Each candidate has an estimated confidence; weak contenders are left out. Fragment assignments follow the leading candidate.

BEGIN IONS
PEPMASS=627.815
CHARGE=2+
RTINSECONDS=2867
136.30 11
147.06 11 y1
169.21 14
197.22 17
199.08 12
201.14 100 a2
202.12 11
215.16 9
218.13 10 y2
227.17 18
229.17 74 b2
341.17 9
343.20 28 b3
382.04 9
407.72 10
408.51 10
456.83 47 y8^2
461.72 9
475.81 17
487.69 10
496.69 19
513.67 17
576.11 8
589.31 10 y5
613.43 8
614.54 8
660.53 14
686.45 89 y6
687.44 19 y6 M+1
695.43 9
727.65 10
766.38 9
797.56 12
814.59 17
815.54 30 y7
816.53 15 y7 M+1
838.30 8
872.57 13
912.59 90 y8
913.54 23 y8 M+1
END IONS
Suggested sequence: DLNPEPEELAK
How sure: 99%
Intensity explained: 63% | Bonds covered: 7 of 10 | Neutral mass: 1253.615 Da | Residues the ladder does not order: D1-L2, E7-L9

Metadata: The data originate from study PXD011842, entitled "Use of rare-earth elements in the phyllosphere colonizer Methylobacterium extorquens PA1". Material from Methylorubrum extorquens PA1 was analysed. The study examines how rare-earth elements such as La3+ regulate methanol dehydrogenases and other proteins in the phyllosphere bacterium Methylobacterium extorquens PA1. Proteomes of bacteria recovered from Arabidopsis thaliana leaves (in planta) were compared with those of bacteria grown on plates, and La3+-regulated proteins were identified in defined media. Sample details: strain: PA1; material: bacterial cells. The enzyme used for digestion was trypsin. Instrument: Orbitrap Fusion, HCD. Fragment masses are of low resolution, good to about 0.5 m/z.